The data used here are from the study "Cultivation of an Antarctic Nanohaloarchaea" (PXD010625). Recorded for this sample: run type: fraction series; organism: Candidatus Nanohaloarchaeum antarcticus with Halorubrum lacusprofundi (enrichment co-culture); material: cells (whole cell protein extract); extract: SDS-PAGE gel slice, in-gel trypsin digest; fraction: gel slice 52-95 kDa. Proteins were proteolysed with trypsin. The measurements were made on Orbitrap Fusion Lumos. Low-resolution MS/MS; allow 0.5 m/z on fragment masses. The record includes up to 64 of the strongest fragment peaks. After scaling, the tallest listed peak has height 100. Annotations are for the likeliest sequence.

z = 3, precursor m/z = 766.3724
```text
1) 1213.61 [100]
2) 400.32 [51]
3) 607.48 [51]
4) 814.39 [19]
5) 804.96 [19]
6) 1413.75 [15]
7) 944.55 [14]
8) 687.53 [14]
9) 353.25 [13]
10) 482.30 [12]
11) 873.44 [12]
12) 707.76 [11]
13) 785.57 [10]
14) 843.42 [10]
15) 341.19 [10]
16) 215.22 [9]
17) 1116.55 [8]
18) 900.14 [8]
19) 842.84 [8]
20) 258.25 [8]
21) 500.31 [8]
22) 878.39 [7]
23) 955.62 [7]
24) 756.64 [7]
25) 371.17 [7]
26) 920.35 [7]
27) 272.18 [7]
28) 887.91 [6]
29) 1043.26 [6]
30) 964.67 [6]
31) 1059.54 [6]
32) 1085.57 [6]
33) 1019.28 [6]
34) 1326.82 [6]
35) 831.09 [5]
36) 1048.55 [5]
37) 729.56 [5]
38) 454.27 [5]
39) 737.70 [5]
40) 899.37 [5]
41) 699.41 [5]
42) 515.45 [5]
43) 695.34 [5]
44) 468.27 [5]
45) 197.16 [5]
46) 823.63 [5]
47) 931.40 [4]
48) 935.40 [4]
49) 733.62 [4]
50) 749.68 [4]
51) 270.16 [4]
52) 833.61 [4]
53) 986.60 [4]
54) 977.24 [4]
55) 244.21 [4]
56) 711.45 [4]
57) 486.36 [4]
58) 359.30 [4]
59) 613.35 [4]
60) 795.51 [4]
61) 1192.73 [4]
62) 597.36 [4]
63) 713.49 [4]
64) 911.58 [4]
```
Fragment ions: 400.32 = y3 +PRK; 515.45 = y4 +D; 258.25 = y4++; 687.53 = y6 +GD; 873.44 = y7 +W; 944.55 = y8 +A; 1059.54 = y9 +D; 1116.55 = y10 +G; 1213.61 = y11 +P; 607.48 = y11++; 1326.82 = y12 +I; 1413.75 = y13 +S; 707.76 = y13++; 785.57 = y15++ +GV; 371.17 = b3 +EIQ; 500.31 = b4 +E; 353.25 = b3-H2O; 482.30 = b4-H2O; 711.45 = b6-NH3; 215.22 = a2
Hits:
  EIQELDGVSIPGDAWGDDPRK: 0.99
Intensity explained: 58% | Cleavages seen: 13 of 20 | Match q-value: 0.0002 | Neutral mass: 2296.095 Da